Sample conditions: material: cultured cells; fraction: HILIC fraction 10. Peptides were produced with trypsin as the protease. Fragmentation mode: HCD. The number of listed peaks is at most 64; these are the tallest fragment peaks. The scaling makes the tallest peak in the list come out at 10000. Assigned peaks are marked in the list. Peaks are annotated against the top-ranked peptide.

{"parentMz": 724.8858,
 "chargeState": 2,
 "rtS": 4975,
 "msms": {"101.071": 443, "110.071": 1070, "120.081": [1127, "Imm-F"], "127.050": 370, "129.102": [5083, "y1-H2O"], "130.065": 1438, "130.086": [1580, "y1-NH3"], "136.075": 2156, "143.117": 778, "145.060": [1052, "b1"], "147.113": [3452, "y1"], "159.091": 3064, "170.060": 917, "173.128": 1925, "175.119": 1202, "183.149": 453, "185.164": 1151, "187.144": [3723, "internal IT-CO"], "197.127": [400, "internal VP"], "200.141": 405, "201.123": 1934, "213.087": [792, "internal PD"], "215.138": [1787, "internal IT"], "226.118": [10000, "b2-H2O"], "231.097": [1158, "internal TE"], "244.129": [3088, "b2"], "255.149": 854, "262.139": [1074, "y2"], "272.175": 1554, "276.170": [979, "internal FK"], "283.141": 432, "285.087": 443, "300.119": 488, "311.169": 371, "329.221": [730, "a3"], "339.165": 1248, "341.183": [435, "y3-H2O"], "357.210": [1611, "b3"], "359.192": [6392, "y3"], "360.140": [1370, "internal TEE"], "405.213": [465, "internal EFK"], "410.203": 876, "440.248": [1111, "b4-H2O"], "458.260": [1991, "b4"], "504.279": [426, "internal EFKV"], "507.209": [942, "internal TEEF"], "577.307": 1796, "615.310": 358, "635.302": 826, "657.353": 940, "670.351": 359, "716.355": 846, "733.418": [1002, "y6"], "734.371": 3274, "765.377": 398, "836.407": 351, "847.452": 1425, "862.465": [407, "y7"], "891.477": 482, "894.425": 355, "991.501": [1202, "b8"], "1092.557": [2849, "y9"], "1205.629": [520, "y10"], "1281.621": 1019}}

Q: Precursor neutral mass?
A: 1447.757 Da, from (m/z − 1.00728) × 2.

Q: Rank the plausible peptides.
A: (+43.01)-TVITEEFKVPDK
Est. probability: 99%
Also possible: none in contention